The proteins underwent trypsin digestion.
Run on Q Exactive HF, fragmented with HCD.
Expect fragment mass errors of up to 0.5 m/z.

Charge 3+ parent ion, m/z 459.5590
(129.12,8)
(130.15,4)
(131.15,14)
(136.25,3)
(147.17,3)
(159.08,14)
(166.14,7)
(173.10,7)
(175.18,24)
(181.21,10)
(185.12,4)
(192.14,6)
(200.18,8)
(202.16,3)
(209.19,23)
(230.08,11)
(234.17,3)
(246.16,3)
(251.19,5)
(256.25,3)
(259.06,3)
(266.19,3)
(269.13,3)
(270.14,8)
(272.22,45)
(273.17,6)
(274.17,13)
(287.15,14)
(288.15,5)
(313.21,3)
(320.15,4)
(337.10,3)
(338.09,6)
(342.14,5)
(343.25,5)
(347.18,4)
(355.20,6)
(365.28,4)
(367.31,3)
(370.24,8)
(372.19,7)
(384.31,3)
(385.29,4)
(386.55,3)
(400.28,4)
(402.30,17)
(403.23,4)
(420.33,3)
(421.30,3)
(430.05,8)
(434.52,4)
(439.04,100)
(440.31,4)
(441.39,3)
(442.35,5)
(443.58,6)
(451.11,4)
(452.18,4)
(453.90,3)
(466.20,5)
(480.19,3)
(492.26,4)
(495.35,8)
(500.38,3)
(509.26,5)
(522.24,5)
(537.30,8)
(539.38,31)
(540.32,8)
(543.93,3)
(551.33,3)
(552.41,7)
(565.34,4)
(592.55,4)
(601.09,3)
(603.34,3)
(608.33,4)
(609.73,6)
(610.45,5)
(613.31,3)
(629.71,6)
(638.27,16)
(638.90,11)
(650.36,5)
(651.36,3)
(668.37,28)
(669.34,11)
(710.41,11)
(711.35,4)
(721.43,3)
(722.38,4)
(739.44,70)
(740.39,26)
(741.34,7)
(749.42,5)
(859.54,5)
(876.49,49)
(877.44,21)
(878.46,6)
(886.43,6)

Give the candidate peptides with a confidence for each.
TGDNIHAEHQVR
Estimated probability: 0.99
Next best: none

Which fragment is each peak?
a2	131.15
b2	159.08
y1	175.18
a3	246.16
b3 or y2	274.17
y6++ or b4-H2O	370.24
y3	402.30
y3 iso1	403.23
y7++	439.04
y8++	495.35
y4	539.38
y4 iso1	540.32
b6 or y11++	638.27
y5-H2O	650.36
y5	668.37
y5 iso1	669.34
y6	739.44
y6 iso1	740.39
y7	876.49
y7 iso1	877.44

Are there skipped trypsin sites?
None were missed.

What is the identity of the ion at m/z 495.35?
The peak at m/z 495.35 is y8++: the last 8 residues (IHAEHQVR), charge 2+.